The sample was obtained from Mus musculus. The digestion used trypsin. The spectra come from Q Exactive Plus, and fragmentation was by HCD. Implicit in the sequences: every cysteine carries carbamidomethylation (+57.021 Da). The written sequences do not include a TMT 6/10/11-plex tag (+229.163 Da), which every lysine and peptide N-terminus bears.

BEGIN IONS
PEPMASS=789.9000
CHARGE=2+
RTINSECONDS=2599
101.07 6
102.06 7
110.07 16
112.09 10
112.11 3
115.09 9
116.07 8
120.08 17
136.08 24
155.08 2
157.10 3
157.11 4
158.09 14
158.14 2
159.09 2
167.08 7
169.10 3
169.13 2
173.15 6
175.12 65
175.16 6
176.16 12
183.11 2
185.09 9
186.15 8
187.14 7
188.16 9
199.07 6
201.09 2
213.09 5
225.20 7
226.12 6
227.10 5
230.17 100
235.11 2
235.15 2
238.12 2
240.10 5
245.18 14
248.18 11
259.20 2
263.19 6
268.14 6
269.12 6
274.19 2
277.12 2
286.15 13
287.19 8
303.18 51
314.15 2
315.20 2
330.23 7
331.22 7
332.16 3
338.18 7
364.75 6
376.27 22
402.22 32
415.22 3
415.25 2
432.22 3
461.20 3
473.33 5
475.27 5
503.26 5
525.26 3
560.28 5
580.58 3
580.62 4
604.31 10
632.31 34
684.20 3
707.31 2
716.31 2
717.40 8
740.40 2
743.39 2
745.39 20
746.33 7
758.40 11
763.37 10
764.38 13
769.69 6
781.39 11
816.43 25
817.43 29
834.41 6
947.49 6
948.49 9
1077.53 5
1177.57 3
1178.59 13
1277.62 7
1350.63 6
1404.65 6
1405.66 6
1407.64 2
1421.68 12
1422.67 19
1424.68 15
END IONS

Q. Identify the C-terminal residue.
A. The residue is arginine (R).

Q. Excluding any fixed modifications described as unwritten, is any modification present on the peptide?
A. Nope.

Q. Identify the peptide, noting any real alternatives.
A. {"GDTELAPSFEQR": "99%"}

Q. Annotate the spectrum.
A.
| m/z | ion |
|---|---|
| 175.12 | y1 +R |
| 303.18 | y2 +Q |
| 432.22 | y3 +E |
| 763.37 | y6 +PSF |
| 834.41 | y7 +A |
| 947.49 | y8 +L |
| 1177.57 | y10 +TE |
| 287.19 | b1 +G |
| 402.22 | b2 +D |
| 503.26 | b3 +T |
| 632.31 | b4 +E |
| 745.39 | b5 +L |
| 816.43 | b6 +A |
| 157.11 | y1-H2O |
| 158.09 | y1-NH3 |
| 286.15 | y2-NH3 |
| 259.20 | a1 |
| 475.27 | a3 |
| 604.31 | a4 |
| 717.40 | a5 |
| 781.39 | prec-NH3(2+) |
| 314.15 | int. PSF-H2O |
| 332.16 | int. PSF |
| 415.22 | int. TELA |
| 461.20 | int. PSFE |
| 101.07 | imm Q |
| 102.06 | imm E |
| 112.09 | imm R-NH3 |
| 120.08 | imm F |
| 230.17 | whole tag |

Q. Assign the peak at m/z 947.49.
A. The peak at m/z 947.49 is y8: the last 8 residues (LAPSFEQR), charge 1+.

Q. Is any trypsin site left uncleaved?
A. It has none.